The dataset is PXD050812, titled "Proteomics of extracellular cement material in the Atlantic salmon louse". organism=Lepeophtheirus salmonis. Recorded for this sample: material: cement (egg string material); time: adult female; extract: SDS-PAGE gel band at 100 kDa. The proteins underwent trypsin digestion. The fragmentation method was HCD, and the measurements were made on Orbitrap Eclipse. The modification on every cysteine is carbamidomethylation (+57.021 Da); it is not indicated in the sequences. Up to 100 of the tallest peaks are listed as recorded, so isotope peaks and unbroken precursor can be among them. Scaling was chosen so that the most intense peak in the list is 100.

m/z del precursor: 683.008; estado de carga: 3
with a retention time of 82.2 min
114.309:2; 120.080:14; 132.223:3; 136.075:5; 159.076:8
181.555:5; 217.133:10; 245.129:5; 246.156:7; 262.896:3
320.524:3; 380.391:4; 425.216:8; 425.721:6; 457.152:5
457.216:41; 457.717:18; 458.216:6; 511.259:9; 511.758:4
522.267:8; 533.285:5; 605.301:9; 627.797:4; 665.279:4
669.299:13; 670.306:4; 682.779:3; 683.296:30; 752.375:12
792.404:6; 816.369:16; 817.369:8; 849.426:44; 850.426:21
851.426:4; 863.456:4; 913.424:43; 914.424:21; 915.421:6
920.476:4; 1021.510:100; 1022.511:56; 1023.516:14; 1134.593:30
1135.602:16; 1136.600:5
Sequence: TGAFRPLYDIPFM(ox)FEAR
Conf.: high
Other possibilities: none in contention
Modifications: oxidation on M13 | Calculated mass: 2046.0033 Da | Share of listed intensity explained: 88% | Bonds covered: 8 of 16 | Residues whose order the peaks leave open: T1-G2, A3-R5, P6-D9, F14-E15, A16-R17
Matched peaks:
imm F	120.080
imm Y	136.075
b2	159.076
int. PF-CO	217.133
int. PF	245.129
y2	246.156
y7-CH4SO++	425.216
y7-CH4SO++ iso1	425.721
y7++	457.216
y7++ iso1	457.717
y7++ iso2	458.216
b9++	511.259
b9++ iso1	511.758
y4	522.267
b5	533.285
y5-CH4SO	605.301
y5	669.299
y5 iso1	670.306
y6-CH4SO	752.375
y6	816.369
y6 iso1	817.369
y7-CH4SO	849.426
y7-CH4SO iso1	850.426
y7-CH4SO iso2	851.426
y7	913.424
y7 iso1	914.424
y7 iso2	915.421
b9	1021.510
b9 iso1	1022.511
b9 iso2	1023.516
b10	1134.593
b10 iso1	1135.602
b10 iso2	1136.600